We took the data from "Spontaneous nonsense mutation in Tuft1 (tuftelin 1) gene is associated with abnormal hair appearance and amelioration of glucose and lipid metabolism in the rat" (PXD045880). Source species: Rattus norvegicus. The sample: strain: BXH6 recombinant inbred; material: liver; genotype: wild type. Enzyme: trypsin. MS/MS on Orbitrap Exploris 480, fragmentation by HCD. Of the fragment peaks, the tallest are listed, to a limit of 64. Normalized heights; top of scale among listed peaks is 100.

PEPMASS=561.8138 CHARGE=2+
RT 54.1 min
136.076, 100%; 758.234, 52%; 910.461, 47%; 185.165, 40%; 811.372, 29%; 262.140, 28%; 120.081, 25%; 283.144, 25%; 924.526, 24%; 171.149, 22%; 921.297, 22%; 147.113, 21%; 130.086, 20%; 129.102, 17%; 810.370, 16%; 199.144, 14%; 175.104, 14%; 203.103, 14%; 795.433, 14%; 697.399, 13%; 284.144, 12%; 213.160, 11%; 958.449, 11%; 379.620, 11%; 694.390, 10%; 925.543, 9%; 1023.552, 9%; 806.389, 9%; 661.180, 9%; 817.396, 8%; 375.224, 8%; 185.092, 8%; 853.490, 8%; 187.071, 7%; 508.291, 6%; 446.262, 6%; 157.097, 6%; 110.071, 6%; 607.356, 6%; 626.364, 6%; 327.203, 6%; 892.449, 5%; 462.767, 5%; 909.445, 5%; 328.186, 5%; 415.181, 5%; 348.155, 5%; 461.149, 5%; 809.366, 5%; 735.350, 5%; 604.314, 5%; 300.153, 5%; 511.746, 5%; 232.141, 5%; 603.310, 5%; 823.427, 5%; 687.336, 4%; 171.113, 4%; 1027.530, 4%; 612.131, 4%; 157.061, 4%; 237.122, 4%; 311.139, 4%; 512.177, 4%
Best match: VLDTSVAYVR [almost certain]
PTMs: none
Monoisotopic mass: 1121.6081 Da
Backbone bonds with an ion: 6 of 9
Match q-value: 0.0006
Fragment matches:
136.076 imm. Y
185.165 a2
213.160 b2
328.186 b3
508.291 y4
607.356 y5
694.390 y6
795.433 y7
892.449 y8-H2O
910.461 y8
1023.552 y9